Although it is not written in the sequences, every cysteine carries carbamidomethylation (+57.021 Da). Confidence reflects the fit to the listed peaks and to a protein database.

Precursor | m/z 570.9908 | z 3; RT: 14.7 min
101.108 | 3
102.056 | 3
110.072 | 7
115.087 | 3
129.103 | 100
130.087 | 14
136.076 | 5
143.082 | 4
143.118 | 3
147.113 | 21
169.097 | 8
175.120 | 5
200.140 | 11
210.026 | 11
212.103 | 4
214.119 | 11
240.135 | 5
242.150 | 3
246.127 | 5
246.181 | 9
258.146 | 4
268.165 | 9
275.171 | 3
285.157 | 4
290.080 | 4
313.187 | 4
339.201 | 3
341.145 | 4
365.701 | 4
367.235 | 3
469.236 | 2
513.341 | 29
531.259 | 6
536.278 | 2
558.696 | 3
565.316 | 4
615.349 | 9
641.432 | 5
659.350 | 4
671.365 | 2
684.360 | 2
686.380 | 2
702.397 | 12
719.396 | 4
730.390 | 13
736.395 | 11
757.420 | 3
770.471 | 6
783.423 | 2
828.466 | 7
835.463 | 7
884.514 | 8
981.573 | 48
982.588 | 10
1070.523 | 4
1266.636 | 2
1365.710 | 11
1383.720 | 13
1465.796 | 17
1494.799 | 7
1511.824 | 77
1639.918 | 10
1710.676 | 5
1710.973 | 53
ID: AKKECLPNEKPAVVK
Confidence in the match: very high
Elemental formula: C75H131N21O22S | Calculated mass: 1709.9498 Da | Intensity explained: 70% | Neutral mass: 1709.951 Da
Peak labels: [(101.108, "imm(K)"), (102.056, "imm(E)"), (129.103, "y1-H2O"), (130.087, "y1-NH3"), (147.113, "y1"), (169.097, "internal PA"), (200.140, "b2"), (212.103, "internal PN"), (240.135, "internal KE-H2O"), (246.181, "y2"), (258.146, "internal KE"), (268.165, "internal PAV"), (290.080, "internal EC"), (341.145, "internal PNE"), (365.701, "b6++"), (367.235, "internal PAVV"), (513.341, "y5"), (531.259, "internal KECL"), (565.316, "parent-NH3+++"), (641.432, "y6"), (702.397, "a6"), (730.390, "b6"), (770.471, "y7"), (884.514, "y8"), (981.573, "y9"), (1070.523, "b9"), (1365.710, "y12-H2O"), (1383.720, "y12"), (1465.796, "b13"), (1494.799, "y13-NH3"), (1511.824, "y13"), (1639.918, "y14")]

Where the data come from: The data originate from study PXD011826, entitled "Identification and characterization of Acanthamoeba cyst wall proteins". The origin of the sample is Acanthamoeba castellanii str. Neff. Experimental condition: strain: Neff; material: purified mature cyst walls. Protein cleavage by trypsin.